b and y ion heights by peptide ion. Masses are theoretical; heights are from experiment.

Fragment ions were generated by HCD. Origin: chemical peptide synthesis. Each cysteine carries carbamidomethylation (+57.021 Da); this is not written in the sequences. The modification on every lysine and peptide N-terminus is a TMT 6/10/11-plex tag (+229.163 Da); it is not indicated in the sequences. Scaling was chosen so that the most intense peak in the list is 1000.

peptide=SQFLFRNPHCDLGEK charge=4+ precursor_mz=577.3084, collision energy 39
317.202 : 100 [b1]
376.276 : 850 [y1]
445.261 : 410 [b2]
452.917 : 40 [b9+++]
504.795 : 350 [b6++]
505.318 : 290 [y2]
544.603 : 210 [b11+++]
561.817 : 870 [b7++]
562.340 : 1000 [y3]
592.329 : 290 [b3]
610.343 : 400 [b8++]
675.424 : 210 [y4]
678.872 : 300 [b9++]
705.413 : 150 [b4]
790.451 : 150 [y5]
816.401 : 80 [b11++]
852.482 : 80 [b5]
950.481 : 70 [y6]

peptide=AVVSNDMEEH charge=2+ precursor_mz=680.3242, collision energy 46
156.077 : 1000 [y1]
285.119 : 50 [y2]
301.207 : 600 [b1]
400.276 : 680 [b2]
414.162 : 10 [y3]
499.344 : 340 [b3]
586.376 : 110 [b4]
700.419 : 50 [b5]
815.446 : 350 [b6]
946.487 : 20 [b7]

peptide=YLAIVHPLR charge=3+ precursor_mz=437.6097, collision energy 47
175.119 : 810 [y1]
193.132 : 30 [y3++]
261.661 : 40 [y4++]
288.203 : 120 [y2]
385.256 : 680 [y3]
393.234 : 1000 [b1]
506.318 : 970 [b2]
522.315 : 120 [y4]
577.355 : 900 [b3]
621.383 : 50 [y5]
690.439 : 100 [b4]
734.467 : 10 [y6]